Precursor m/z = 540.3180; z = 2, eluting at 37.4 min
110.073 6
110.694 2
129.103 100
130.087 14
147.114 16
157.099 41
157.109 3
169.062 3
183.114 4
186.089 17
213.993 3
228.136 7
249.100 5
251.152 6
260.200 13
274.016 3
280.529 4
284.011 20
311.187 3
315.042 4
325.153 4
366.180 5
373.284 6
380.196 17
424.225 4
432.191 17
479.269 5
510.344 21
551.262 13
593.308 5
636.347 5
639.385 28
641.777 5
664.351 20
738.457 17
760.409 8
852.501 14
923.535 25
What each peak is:
ion	m/z
a2	129.103
b2	157.099
y5	639.385
y8	923.535
y4	510.344
y6	738.457
EHI internal	380.196
AN internal	186.089
y1	147.114
y1-NH3	130.087
y7	852.501
y2	260.200
b3	228.136
HI internal	251.152
imm. H	110.073
y3	373.284
VEHI internal	479.269
VEH internal	366.180
b5-NH3	424.225
b4-NH3	325.153
Peptide: GVANVEHILK
Probability: 99%
Molecular formula: C48H82N14O14
Calculated mass: 1078.6135 Da
Mass error: +7.4 ppm
Matched intensity: 74%
Bond coverage: 8 of 9
Organism: Homo sapiens
Neutral mass: 1078.621 Da

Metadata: The biological source of the sample is Homo sapiens. Note that fragmentation was by HCD.